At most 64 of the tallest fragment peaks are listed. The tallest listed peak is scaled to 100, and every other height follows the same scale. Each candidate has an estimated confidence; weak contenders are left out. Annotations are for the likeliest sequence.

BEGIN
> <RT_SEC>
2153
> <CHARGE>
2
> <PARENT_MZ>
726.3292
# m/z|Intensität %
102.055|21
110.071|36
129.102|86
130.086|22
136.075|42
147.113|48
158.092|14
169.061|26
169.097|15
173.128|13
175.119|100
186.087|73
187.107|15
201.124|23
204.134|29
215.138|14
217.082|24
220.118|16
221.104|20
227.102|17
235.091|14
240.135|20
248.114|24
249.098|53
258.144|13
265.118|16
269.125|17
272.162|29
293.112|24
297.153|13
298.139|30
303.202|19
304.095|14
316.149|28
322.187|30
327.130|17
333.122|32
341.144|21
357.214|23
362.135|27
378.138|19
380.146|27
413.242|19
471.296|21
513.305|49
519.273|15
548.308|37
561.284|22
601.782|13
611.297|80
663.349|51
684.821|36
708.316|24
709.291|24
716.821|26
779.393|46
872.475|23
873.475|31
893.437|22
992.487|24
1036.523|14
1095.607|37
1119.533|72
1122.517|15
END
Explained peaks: {"147.11": "y1", "204.13": "y2", "303.20": "y3", "519.27": "y5", "779.39": "y7", "893.44": "y8", "1119.53": "y10", "186.09": "b2", "333.12": "b3", "129.10": "y1-H2O", "130.09": "y1-NH3", "187.11": "y2-NH3", "169.06": "b2-NH3", "269.13": "b3-CH4SO", "158.09": "a2", "298.14": "internal SEV-H2O", "316.15": "internal SEV", "341.14": "internal PEN", "362.14": "internal YSE-H2O", "380.15": "internal YSE", "102.06": "Imm-E", "136.08": "Imm-Y"}
Proposed sequence: GQM[+15.9949]PENPYSEVGK
Confidence: 0.99
Calculated monoisotopic mass: 1450.6398 Da
Error: +2.8 ppm
Explained intensity: 39%
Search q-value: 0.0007
Protein's organism: Homo sapiens
Neutral mass: 1450.644 Da

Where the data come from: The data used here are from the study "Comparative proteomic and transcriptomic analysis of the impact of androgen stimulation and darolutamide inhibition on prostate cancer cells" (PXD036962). The biological material was derived from Homo sapiens. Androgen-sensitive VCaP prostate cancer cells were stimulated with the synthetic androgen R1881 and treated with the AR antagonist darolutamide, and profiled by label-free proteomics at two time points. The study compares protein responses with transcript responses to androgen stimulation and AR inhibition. Sample details: strain: VCaP; material: prostate cancer cell line. Enzyme: trypsin. MS/MS on Q Exactive Plus, fragmentation by HCD.